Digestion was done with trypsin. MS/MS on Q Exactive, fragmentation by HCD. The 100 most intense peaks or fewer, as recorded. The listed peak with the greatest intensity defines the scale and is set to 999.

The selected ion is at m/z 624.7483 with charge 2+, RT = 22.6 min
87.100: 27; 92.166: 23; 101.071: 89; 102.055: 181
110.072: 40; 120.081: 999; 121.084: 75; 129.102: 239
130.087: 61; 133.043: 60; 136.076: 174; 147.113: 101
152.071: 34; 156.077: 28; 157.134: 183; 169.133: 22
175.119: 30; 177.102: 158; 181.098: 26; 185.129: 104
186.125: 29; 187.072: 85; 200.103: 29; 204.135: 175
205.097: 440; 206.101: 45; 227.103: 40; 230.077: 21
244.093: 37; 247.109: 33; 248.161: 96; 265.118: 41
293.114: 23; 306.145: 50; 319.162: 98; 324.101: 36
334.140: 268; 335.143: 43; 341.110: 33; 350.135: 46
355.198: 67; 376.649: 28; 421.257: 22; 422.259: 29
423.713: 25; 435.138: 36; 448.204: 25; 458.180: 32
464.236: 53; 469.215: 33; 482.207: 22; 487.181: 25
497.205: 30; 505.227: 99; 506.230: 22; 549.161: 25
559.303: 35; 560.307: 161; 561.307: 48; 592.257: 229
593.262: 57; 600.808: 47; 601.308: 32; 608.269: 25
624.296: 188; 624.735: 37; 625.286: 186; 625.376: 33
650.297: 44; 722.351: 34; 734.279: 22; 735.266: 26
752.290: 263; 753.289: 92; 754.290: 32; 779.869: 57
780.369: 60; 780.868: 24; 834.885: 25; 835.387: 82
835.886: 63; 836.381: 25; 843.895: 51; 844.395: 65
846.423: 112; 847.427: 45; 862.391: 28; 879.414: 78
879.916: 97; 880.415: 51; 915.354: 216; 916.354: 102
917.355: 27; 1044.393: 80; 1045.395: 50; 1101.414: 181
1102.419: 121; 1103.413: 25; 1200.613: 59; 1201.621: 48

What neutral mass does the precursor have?
The calculation (m/z − 1.00728) × 2 returns 1247.482 Da.

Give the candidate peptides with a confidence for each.
FGEYC(+57.02)SGEDGK [99%]

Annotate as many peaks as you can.
147.113 → y1
204.135 → y2
319.162 → y3
448.204 → y4
505.227 → y5
592.257 → y6
752.290 → y7
376.649 → y7^2+
915.354 → y8
458.180 → y8^2+
1044.393 → y9
1101.414 → y10
205.097 → b2
334.140 → b3
497.205 → b4
129.102 → y1-H2O
130.087 → y1-NH3
186.125 → y2-H2O
734.279 → y7-H2O
735.266 → y7-NH3
177.102 → a2
306.145 → a3
187.072 → internal-GE
265.118 → internal-EY-CO
293.114 → internal-EY
324.101 → internal-YC(+57.02)
350.135 → internal-GEY
102.055 → immonium E
120.081 → immonium F
133.043 → immonium C(cam)
136.076 → immonium Y
121.084 → immonium F 13C
206.101 → b2 13C
335.143 → b3 13C
506.230 → y5 13C
593.262 → y6 13C
753.289 → y7 13C
754.290 → y7 13C2
916.354 → y8 13C
917.355 → y8 13C2
1045.395 → y9 13C
1102.419 → y10 13C
1103.413 → y10 13C2